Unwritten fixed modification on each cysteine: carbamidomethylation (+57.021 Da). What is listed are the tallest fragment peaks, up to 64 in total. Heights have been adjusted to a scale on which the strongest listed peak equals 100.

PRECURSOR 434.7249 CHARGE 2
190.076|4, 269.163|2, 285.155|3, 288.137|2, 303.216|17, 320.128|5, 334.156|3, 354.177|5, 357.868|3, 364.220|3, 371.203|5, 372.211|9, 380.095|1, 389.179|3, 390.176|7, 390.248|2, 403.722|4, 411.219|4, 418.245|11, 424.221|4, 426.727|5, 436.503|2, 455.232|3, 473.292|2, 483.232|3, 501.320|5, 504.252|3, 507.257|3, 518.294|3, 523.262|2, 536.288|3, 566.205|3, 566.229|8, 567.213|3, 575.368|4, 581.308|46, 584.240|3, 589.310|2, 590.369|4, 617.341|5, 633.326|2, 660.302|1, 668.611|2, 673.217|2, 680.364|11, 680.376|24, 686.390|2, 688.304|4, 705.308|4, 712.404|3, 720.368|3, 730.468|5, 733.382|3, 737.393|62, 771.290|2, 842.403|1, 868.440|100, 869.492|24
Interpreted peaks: y2 +KR (303.22) | y3 +D (418.25) | y4 +Y (581.31) | y5 +V (680.38) | y6 +G (737.39) | b3 +MGV (288.14) | b5 +YD (566.23) | y6-NH3 (720.37) | p (868.44)
Best match: MGVYDKR (prob. 99%)
Molecular formula: C37H61N11O11S
Matched intensity: 59%
Observed mass: 867.435 Da

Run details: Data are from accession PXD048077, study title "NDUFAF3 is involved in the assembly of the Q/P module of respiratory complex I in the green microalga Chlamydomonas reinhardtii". Source organism: Chlamydomonas reinhardtii. Digestion protease: trypsin. Which instrument? Q Exactive.